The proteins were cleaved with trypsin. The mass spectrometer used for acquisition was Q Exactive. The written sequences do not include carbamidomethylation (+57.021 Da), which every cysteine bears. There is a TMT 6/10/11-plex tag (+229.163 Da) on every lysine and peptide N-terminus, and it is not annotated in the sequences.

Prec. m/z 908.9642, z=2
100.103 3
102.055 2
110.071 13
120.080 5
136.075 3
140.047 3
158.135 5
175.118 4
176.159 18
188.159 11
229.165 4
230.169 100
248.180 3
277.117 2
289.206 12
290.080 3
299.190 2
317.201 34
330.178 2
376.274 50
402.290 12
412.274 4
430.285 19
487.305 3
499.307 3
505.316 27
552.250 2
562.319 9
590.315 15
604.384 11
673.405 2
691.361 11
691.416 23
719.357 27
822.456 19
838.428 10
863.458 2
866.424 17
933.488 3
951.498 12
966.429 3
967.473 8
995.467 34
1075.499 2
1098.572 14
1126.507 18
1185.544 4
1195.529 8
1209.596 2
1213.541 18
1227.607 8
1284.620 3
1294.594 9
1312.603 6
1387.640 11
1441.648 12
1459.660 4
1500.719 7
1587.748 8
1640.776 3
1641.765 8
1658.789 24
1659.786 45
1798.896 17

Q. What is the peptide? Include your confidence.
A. SLCEFEMSVEK [confident, 99%]

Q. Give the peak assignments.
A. 102.055: imm. E | 120.080: imm. F | 230.169: tag ion | 277.117: internal EF | 289.206: a1 | 290.080: internal CE | 317.201: b1 | 376.274: y1 | 402.290: a2 | 412.274: b2-H2O | 430.285: b2 | 487.305: y2-H2O | 505.316: y2 | 562.319: a3 | 590.315: b3 | 604.384: y3 | 673.405: y4-H2O | 691.361: a4 | 691.416: y4 | 719.357: b4 | 822.456: y5 | 838.428: a5 | 866.424: b5 | 933.488: y6-H2O | 951.498: y6 | 967.473: a6 | 995.467: b6 | 1098.572: y7 | 1126.507: b7 | 1185.544: a8 | 1195.529: b8-H2O | 1209.596: y8-H2O | 1213.541: b8 | 1227.607: y8 | 1294.594: b9-H2O | 1312.603: b9 | 1387.640: y9 | 1441.648: b10 | 1500.719: y10

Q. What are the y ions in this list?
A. y1, y2, y3, y4, y5, y6, y7, y8, y9 and y10.

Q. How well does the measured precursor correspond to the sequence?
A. m/z calculated: 908.9649. Resulting error: -0.8 ppm.